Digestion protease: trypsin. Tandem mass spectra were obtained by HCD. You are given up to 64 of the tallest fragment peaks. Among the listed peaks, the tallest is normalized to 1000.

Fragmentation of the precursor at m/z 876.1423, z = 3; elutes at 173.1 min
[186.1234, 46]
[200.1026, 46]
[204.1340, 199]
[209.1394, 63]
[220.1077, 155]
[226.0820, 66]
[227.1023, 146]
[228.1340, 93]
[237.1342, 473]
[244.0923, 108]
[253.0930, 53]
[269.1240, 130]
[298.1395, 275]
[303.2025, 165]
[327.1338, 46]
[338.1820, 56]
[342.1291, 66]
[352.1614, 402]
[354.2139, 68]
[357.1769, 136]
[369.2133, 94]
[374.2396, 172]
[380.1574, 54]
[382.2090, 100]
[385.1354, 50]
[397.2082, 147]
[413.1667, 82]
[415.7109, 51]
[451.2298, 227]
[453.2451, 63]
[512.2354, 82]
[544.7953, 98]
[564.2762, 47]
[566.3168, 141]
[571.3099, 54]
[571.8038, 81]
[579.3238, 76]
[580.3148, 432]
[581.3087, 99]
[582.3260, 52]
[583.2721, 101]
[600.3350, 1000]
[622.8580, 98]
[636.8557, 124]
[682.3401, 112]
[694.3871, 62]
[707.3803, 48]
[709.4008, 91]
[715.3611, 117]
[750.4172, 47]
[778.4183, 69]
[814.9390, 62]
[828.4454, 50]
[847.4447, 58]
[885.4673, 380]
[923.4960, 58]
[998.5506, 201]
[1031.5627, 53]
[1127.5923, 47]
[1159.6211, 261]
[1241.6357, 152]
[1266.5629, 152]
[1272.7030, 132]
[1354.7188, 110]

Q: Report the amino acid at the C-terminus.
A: K, lysine.

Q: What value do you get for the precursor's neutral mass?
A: 2625.405 Da, i.e. (m/z − 1.00728) × 3.

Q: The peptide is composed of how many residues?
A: The peptide has 26 residues.

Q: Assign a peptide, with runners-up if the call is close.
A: VHDVKPGNIAGAIINEIGLDPEAVGK - 99%

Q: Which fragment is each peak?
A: y6 (600.3350), b2 (237.1342), b12(2+) (580.3148), b3 (352.1614), y9 (885.4673), int(PEA) (298.1395), b12 (1159.6211), b4 (451.2298), y10 (998.5506), y2 (204.1340), y4 (374.2396), y3 (303.2025), y12 (1241.6357), int(PEAV) (397.2082), int(PE) (227.1023), int(INE) (357.1769), b13 (1272.7030), int(PGN) (269.1240), b13(2+) (636.8557), y7 (715.3611), y13 (1354.7188), int(NE) (244.0923), int(PGNI) (382.2090), b11(2+) (544.7953), int(NI) (228.1340), int(DPEA) (413.1667), b12-NH3(2+) (571.8038), b5 (579.3238), int(DPE) (342.1291), int(NE-H2O) (226.0820), int(PGNIA) (453.2451), a2 (209.1394), b16(2+) (814.9390), b8 (847.4447), b12-H2O(2+) (571.3099), b10 (1031.5627), int(HD) (253.0930), y6-H2O (582.3260), b8-NH3(2+) (415.7109), y8 (828.4454), b15(2+) (750.4172), y11 (1127.5923), int(AGA) (200.1026), y2-H2O (186.1234)

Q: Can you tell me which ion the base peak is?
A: Ion: y6. m/z: 600.3350. Corresponds to the last 6 residues (PEAVGK), charge 1+.

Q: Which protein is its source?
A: ATP-dependent RNA helicase DeaD (deaD-1, Q8KET5), residues 520 to 545.